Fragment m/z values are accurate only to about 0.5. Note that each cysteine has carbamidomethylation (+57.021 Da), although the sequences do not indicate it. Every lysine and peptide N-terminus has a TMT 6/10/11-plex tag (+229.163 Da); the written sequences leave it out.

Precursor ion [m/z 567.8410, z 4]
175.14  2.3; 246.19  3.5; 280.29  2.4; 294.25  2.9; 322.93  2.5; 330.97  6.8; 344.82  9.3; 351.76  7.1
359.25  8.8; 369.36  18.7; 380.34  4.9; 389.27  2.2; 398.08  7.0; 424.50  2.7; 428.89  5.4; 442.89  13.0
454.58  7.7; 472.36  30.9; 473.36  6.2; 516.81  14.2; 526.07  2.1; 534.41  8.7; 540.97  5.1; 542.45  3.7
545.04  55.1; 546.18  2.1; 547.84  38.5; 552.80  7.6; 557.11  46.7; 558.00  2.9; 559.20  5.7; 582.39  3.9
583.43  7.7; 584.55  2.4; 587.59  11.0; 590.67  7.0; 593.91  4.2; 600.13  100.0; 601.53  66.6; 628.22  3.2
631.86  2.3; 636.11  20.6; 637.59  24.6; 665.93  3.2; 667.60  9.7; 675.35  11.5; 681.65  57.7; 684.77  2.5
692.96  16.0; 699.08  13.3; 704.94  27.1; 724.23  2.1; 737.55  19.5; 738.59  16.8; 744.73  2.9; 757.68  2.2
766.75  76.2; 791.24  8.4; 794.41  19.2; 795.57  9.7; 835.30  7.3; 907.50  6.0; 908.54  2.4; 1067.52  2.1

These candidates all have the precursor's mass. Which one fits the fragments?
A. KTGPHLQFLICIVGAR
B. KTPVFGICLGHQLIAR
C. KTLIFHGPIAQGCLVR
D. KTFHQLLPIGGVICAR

The answer is KTPVFGICLGHQLIAR, option B. Looking at matched b and y ions, we get 9 for A, 30 for B, 9 for C and 11 for D.

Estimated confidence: firm, 99%
Peak annotations: 175.14 = y1 +R; 246.19 = y2 +A; 359.25 = y3 +I; 472.36 = y4 +L; 737.55 = y6 +HQ; 369.36 = y6(2+); 794.41 = y7 +G; 907.50 = y8 +L; 1067.52 = y9 +C; 534.41 = y9(2+); 692.96 = y12(2+) +FGI; 791.24 = y14(2+) +PV; 587.59 = b1 +K; 294.25 = b1(2+); 344.82 = b2(2+) +T; 442.89 = b4(2+) +PV; 516.81 = b5(2+) +F; 545.04 = b6(2+) +G; 601.53 = b7(2+) +I; 681.65 = b8(2+) +C; 766.75 = b10(2+) +LG; 835.30 = b11(2+) +H; 557.11 = b11(3+); 637.59 = b13(3+) +QL; 675.35 = b14(3+) +I; 699.08 = b15(3+) +A; 583.43 = y5-17; 600.13 = y5 or b12(3+); 473.36 = y4 isotope; 584.55 = y5-17 isotope; 795.57 = y7 isotope; 908.54 = y8 isotope